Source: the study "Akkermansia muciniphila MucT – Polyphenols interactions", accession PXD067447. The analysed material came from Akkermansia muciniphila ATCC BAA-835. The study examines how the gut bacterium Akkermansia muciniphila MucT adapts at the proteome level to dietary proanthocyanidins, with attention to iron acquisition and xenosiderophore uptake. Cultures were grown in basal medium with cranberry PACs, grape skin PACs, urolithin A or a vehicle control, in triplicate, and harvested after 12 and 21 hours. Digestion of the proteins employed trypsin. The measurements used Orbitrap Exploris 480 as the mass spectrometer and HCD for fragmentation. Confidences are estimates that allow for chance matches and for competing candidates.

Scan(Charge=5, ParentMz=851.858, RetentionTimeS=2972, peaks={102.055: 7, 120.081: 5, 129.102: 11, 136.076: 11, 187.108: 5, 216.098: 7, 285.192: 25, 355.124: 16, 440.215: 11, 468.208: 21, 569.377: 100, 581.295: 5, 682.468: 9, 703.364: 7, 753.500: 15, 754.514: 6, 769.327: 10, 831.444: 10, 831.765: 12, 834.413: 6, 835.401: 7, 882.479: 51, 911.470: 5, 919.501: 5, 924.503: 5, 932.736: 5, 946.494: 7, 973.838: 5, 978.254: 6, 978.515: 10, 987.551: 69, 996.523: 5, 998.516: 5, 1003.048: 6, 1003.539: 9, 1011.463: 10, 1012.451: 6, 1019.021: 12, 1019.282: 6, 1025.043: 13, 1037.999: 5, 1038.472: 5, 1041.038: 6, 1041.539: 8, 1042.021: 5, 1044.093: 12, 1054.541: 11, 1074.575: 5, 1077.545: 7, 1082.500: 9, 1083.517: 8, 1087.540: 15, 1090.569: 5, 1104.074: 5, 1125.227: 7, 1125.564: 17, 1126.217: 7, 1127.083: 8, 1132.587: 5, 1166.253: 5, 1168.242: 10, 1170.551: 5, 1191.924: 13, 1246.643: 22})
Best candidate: SQSFTDKLAARIKETGSALCVGLDPRPGMDDLEAIPALLR (probable, 90%)
Mods: none
Formula: C184H308N52O59S2
Calculated mass: 4254.2141 Da
Intensity explained: 49%
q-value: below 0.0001
Source protein: Orotidine-5'-phosphate decarboxylase (Amuc_1223, B2URG3)
Taxon: Akkermansia muciniphila
Measured neutral mass: 4254.254 Da
Order not fixed by the main ion series: S1-Q2, S3-A18, L23-D24, P25-D31, P36-R40
Assigned peaks:
102.055,immonium E
120.081,immonium F
216.098,b2
285.192,y5^2+
569.377,y5
682.468,y6
703.364,b20^3+
753.500,y7
882.479,y16^2+
946.494,b18^2+
996.523,y18^2+
1003.048,b19^2+
1025.043,y19^2+
1054.541,b20^2+
1074.575,y20^2+
1087.540,b31^3+
1104.074,b21^2+
1125.227,b32^3+
1125.564,b32^3+ M+1
1132.587,b22^2+
1168.242,b33^3+
1191.924,b34^3+
1246.643,b24^2+